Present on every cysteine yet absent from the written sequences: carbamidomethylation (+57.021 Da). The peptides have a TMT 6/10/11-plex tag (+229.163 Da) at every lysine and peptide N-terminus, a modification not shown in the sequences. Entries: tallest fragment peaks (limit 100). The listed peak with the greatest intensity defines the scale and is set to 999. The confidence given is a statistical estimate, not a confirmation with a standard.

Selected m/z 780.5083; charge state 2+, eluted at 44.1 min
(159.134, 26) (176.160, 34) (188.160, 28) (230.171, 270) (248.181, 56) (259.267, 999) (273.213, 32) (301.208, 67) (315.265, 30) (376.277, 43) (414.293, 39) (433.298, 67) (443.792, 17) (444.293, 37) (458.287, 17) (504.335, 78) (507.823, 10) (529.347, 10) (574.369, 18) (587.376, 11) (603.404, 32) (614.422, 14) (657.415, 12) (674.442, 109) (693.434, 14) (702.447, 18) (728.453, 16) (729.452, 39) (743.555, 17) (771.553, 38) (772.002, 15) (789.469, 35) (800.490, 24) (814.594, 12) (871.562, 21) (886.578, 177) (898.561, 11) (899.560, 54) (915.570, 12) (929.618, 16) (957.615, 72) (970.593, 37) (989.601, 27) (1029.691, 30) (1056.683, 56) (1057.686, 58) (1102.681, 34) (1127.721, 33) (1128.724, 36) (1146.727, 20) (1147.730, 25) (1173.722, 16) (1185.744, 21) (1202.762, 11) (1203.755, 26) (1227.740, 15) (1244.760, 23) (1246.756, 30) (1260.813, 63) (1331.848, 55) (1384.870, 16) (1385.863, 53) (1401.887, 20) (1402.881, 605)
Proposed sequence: ALKDAVAGK, probability 0.99
Modified residues: only the fixed ones; Monoisotopic mass: 1559.0015 Da; Precursor mass error: +0.3 ppm; Share of listed intensity explained: 34%; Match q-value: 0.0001; Observed mass: 1559.002 Da
Annotation: intact tag at 230.171, a1 at 273.213, b1 at 301.208, y1 at 376.277, b2 at 414.293, y2 at 433.298, b4++ at 443.792, y3 at 504.335, y4 at 603.404, y5-NH3 at 657.415, y5 at 674.442, a3 at 743.555, b3 at 771.553, precursor-NH3++ at 772.002, y6 at 789.469, b4 at 886.578, a5 at 929.618, b5 at 957.615, b6 at 1056.683, b6 13C at 1057.686, b7 at 1127.721, y7-H2O at 1128.724, y7 at 1146.727, y7 13C at 1147.730

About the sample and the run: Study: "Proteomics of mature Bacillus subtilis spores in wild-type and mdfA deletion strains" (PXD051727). Species: Bacillus subtilis PY79. Sample conditions: strain: PY79; material: mature spores; extract: high pH reversed-phase peptide fraction; fraction: 6. Digested with trypsin. Measurements were performed with Orbitrap Fusion as the instrument.